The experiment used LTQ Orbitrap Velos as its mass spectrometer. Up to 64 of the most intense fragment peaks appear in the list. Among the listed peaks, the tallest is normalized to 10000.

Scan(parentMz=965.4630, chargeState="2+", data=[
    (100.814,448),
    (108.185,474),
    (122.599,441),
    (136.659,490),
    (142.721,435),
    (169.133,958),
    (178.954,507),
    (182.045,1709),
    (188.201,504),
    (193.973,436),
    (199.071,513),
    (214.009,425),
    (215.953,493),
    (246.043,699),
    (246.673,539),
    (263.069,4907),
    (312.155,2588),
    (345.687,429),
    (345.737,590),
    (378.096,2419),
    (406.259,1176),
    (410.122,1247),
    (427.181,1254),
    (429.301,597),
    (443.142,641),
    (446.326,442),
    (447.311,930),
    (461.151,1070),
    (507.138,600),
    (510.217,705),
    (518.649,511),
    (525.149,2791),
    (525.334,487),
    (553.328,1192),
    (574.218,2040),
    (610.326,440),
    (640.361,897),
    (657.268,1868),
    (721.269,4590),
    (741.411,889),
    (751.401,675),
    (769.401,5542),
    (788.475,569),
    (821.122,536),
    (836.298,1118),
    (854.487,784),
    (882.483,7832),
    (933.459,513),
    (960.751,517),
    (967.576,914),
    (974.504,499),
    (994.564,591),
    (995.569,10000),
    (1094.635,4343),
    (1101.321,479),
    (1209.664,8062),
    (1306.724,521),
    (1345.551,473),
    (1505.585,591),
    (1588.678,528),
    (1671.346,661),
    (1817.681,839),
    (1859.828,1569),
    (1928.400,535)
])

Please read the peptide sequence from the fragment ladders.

For precursor m/z 965.4630 and charge 2+: neutral mass 1928.911 Da.

y series, C-terminal residue first, counted from water plus a proton (19.018):
y? 410.122: +391.104 = a gap that this step does not resolve
y? 525.149: +115.027 = D
y? 721.269: +196.120 = maybe P + V; order not shown
y? 836.298: +115.029 = D
From the end of the y ladder to the whole peptide (MH+): 1093.62 = a gap that this step does not resolve

Beginning at a proton (1.007), read the b ions from the N-terminus:
b1 406.259: +405.252 = T with the terminal +304.21
b2 553.328: +147.069 = F
b3 640.361: +87.033 = S
b4 769.401: +129.040 = E
b5 882.483: +113.082 = L/I
b6 995.569: +113.086 = L/I
b7 1094.635: +99.066 = V
b8 1209.664: +115.029 = D
b9 1306.724: +97.060 = P

From b 1306.724, y 525.149 and the neutral mass: 99.05 = V

From these steps alone: [iTRAQ8plex]-TFSELLVDPVD<gap 391.104>. Each L may be isoleucine.

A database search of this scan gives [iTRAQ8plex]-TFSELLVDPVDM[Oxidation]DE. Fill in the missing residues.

391.104 = M[Oxidation]DE (calculated 391.105)
Whole peptide: calculated 1928.923 Da, measured 1928.911.

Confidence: very high, 99%
Assignments:
y3 +M[Oxidation]DE: 410.122
y4 +D: 525.149
y6 +PV: 721.269
y7 +D: 836.298
b1 +[iTRAQ8plex]-T: 406.259
b2 +F: 553.328
b3 +S: 640.361
b4 +E: 769.401
b5 +L: 882.483
b6 +L: 995.569
b7 +V: 1094.635
b8 +D: 1209.664
b9 +P: 1306.724
y4-CH4SO: 461.151
y4-H2O: 507.138
y6-CH4SO: 657.268
a2: 525.334
a4: 741.411
a5: 854.487
a6: 967.576
parent-CH4SO(2+): 933.459
DM[Oxidation] internal: 263.069
VDP internal: 312.155
DM[Oxidation]D internal: 378.096
DPVD internal: 427.181
PVDM[Oxidation]D internal: 574.218